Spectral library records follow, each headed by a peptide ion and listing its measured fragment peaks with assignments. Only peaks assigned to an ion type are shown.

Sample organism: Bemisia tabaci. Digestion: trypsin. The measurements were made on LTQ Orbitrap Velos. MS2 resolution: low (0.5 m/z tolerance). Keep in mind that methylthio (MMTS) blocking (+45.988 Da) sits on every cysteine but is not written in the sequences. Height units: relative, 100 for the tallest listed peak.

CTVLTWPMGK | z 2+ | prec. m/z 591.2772
223.03 4 a2
233.12 4 b2-H2O
251.11 6 b2
432.37 42 y4
433.31 3 y4 isotope
463.25 24 b4
466.39 16 y8²⁺
564.23 26 b5
582.30 70 prec-H2O²⁺
618.28 65 y5
619.23 7 y5 isotope
719.33 100 y6
720.41 8 y6 isotope
732.31 28 b6-H2O
750.28 19 b6
751.36 4 b6 isotope
832.38 62 y7
833.37 4 y7 isotope
931.39 32 y8
ID confidence: 99%

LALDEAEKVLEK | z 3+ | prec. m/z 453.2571
157.07 3 a2
185.18 4 b2
473.42 2 y8²⁺
530.89 6 y9²⁺
587.45 100 y10²⁺
622.95 31 y11²⁺
ID confidence: 99%

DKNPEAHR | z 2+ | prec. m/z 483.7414
175.14 2 y1
226.19 20 b2-H2O
244.21 16 b2
358.44 22 b3
359.43 2 b3 isotope
362.58 8 y6²⁺
383.47 5 y3
384.55 1 y3 isotope
426.49 68 y7²⁺
474.95 60 prec-H2O²⁺
609.28 100 y5
610.27 27 y5 isotope
723.31 49 y6
724.31 16 y6 isotope
792.31 5 b7
793.35 1 b7 isotope
ID confidence: 99%

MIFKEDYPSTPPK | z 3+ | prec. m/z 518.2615
217.13 14 a2
245.22 8 b2
314.03 23 y6²⁺
442.33 5 y4
452.87 4 y8²⁺
464.41 15 b7²⁺
502.24 10 b4-H2O
503.86 15 b8-H2O²⁺
529.23 8 y5
626.31 23 y6
627.35 6 y6 isotope
645.96 33 y11-H2O²⁺
654.96 100 y11²⁺
702.51 12 y12-H2O²⁺
711.54 32 y12²⁺
764.33 5 b6
927.34 17 b7
928.36 6 b7 isotope
ID confidence: 99%

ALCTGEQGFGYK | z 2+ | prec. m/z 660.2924
514.22 12 y4
559.36 24 y10-H2O²⁺
568.16 72 y10²⁺
571.27 35 y5
621.12 10 b6
624.78 13 y11²⁺
651.45 100 prec-H2O²⁺
699.38 21 y6
700.38 6 y6 isotope
731.25 6 b7-H2O
749.32 15 b7
806.14 8 b8
828.37 19 y7
829.50 6 y7 isotope
885.34 57 y8
886.36 30 y8 isotope
935.46 8 b9-H2O
953.27 15 b9
986.34 44 y9
987.34 16 y9 isotope
1135.29 49 y10
1136.26 21 y10 isotope
1173.35 14 b11
ID confidence: 99%